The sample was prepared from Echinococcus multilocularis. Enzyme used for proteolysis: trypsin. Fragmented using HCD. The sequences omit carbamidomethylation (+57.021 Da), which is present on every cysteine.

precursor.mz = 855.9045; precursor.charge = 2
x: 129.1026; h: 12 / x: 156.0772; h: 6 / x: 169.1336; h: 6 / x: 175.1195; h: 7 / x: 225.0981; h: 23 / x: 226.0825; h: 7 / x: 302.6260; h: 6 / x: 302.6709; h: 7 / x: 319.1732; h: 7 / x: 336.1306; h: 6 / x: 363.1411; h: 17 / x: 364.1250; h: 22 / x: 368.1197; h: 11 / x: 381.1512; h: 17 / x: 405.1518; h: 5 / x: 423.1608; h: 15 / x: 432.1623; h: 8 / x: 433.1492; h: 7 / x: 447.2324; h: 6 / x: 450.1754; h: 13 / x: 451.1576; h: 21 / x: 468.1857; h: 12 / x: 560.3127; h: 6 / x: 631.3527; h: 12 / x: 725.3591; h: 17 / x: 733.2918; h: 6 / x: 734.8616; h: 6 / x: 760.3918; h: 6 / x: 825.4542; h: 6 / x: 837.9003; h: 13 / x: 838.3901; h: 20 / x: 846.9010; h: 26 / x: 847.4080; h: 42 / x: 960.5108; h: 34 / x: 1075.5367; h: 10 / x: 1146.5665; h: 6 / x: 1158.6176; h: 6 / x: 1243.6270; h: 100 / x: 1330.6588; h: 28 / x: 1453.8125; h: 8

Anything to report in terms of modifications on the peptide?
None to report.

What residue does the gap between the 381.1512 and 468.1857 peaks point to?
Between the peaks lies a gap of 87.0345, matching serine (S), for which the residue mass is 87.0320.

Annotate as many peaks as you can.
175.12 y1; 319.17 y3; 447.23 y4; 560.31 y5; 631.35 y6; 760.39 y7; 960.51 y9; 1075.54 y10; 1146.57 y11; 1243.63 y12; 1330.66 y13; 381.15 b3; 468.19 b4; 725.36 y14-H2O 2+; 226.08 b2-H2O; 363.14 b3-H2O; 364.13 b3-NH3; 450.18 b4-H2O; 451.16 b4-NH3; 733.29 b7-H2O; 846.90 p-H2O 2+; 847.41 p-NH3 2+; 225.10 internal HS

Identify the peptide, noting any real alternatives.
QDHSPADLSEALQSGR
Conf.: 99%

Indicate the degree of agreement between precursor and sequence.
The m/z calculates to 855.9057, so the error is -1.4 ppm.

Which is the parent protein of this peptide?
Fructose-1,6-bisphosphatase isozyme 2 (EmuJ_000261600, A0A087W2S3), residues 166 to 181 (shared; other genes: 1).

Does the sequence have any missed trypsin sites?
No.